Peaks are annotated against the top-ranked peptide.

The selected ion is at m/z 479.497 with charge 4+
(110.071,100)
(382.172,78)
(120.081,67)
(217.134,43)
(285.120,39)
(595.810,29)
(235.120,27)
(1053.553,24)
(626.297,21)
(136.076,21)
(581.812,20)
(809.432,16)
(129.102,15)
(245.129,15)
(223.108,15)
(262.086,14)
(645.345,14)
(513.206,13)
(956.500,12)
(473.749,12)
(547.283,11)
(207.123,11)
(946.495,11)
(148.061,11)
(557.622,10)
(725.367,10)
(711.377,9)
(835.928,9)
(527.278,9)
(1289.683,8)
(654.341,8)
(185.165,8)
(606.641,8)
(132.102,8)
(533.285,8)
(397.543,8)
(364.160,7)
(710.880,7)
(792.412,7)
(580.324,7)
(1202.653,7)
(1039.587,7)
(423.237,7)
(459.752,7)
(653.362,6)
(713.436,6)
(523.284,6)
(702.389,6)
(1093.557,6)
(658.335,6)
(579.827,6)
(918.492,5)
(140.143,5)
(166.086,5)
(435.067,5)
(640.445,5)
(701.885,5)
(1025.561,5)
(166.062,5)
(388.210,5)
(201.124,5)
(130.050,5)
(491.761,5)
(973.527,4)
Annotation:
- y1 +E, 148.061
- y2 +H, 285.120
- y3 +P, 382.172
- y5 +LM, 626.297
- y6 +V, 725.367
- y11++, 654.341
- y12++ +L, 710.880
- y13++ +Y, 792.412
- y14++ +S, 835.928
- y14+++, 557.622
- y15+++ +F, 606.641
- b2 +PF, 245.129
- b8++, 491.761
- b9 +A, 1053.553
- b9++, 527.278
- b10++ +H, 595.810
- b10+++, 397.543
- b11 +V, 1289.683
- b11++, 645.345
- b12++ +L, 701.885
- y1-H2O, 130.050
- y3-H2O, 364.160
- a2, 217.134
- a9, 1025.561
- internal-PH-CO, 207.123
- internal-PH, 235.120
- internal-YLFR, 580.324
- imm H, 110.071
- imm F, 120.081
- imm Y, 136.076
- b12++ iso1, 702.389
- y12++ iso1, 711.377
Call: PFSYLFRAAHVLMPHE
Estimated confidence: 99%
Modified residues: none
Formula: C91H131N23O21S
Bonds covered: 13 of 15
From protein: Cytosolic purine 5'-nucleotidase (NT5C2, P49902)
Location: 472-487
Species: Homo sapiens
Precursor neutral mass: 1913.959 Da
Order taken from the database: F6-A8

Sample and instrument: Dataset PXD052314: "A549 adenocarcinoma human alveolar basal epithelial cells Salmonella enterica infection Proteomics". The study covers Escherichia coli and Homo sapiens. Recorded for this sample: strain: A549; material: cells. Enzyme: none (no digestion step). Instrument: Orbitrap Exploris 480, HCD.